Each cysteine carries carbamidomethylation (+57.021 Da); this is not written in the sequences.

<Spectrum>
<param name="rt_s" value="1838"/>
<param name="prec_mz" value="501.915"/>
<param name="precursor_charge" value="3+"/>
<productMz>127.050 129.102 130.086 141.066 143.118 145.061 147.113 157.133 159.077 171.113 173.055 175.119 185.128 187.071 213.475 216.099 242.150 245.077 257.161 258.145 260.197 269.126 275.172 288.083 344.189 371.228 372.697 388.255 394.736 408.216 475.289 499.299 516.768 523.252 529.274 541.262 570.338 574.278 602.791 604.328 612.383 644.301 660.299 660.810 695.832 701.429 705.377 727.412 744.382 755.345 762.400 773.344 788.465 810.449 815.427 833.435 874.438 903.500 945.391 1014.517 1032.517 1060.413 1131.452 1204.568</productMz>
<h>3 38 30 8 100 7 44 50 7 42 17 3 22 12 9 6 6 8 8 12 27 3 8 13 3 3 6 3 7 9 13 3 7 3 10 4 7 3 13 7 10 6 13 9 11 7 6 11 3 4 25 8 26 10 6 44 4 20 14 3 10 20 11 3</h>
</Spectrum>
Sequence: LADGDEDSGRVEIK [secure]
Modified residues: none
Chemical formula: C61H102N18O26
Explained intensity: 40%
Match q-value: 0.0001
Protein: SRCR domain-containing protein (DPMN_026702, A0A9D4LTW9)
Location: 49-62
Protein's organism: Dreissena polymorpha
Measured neutral mass: 1502.723 Da
Peak identities:
- 129.102: y(1)-H2O
- 130.086: y(1)-NH3
- 147.113: y(1)
- 157.133: a(2)
- 185.128: b(2)
- 260.197: y(2)
- 288.083: DGD internal
- 371.228: y(3)-H2O
- 394.736: y(7)^2
- 516.768: y(9)^2
- 574.278: y(10)^2
- 602.791: y(11)^2
- 660.299: y(12)^2
- 695.832: y(13)^2
- 701.429: y(6)
- 788.465: y(7)
- 903.500: y(8)
- 1014.517: y(9)-H2O
- 1032.517: y(9)
- 1204.568: y(11)

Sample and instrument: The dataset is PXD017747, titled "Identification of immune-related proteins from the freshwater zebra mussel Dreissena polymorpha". The sample under study is from Dreissena polymorpha. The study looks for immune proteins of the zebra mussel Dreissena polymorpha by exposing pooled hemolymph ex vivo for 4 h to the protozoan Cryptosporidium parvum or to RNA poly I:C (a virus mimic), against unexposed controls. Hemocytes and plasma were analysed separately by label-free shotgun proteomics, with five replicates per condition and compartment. Hemolymph centrifuged into hemocytes (Tri-reagent extraction) and plasma (acetone precipitation); short SDS-PAGE migration, single band, trypsin digestion; nanoLC C18 90 min gradient, Q Exactive HF data-dependent Top20, spectral counting. Digest: trypsin. Source instrument: Q Exactive HF.